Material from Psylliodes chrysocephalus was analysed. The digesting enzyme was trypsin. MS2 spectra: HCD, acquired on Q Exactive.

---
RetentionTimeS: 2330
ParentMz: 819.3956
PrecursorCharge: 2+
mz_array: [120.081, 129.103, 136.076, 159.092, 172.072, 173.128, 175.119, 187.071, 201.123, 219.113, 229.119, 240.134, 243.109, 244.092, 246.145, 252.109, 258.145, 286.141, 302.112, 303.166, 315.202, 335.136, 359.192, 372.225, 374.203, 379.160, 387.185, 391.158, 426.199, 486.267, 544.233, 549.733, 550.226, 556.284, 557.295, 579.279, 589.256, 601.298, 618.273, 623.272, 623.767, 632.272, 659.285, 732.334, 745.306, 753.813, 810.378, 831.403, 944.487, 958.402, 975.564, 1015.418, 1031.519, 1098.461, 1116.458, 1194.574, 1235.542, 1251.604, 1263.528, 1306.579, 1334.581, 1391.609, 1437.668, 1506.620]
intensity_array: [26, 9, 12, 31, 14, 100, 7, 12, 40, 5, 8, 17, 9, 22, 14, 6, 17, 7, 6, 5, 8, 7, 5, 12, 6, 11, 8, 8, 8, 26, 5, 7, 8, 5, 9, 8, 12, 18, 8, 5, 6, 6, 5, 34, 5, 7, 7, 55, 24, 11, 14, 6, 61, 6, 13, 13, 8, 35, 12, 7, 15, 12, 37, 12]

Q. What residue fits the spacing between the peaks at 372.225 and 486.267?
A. With a residue mass of 114.043, asparagine (N) matches the gap of 114.042.

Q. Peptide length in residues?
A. A total of 16 residues.

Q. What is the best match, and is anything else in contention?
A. TVGEGYSIVMDNGPAK
Assignment confidence: 99%

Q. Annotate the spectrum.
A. y1-H2O = 129.103 | imm. Y = 136.076 | int NG = 172.072 | a2 = 173.128 | int GE = 187.071 | b2 = 201.123 | b3-H2O = 240.134 | int GEG = 244.092 | b3 = 258.145 | int VGE = 286.141 | y3 = 315.202 | a4 = 359.192 | y4 = 372.225 | b4 = 387.185 | b5-H2O = 426.199 | y5 = 486.267 | b6-H2O = 589.256 | y6 = 601.298 | y7 = 732.334 | y8 = 831.403 | y9 = 944.487 | y10 = 1031.519 | y11 = 1194.574 | y12 = 1251.604 | y14 = 1437.668
Likely interfering peptide: WDNQREEGTFAGNI [z=2] - y2 = 246.145 | b2 = 302.112 | y3 = 303.166 | y4 = 374.203 | b7 = 958.402 | b8 = 1015.418 | b11 = 1334.581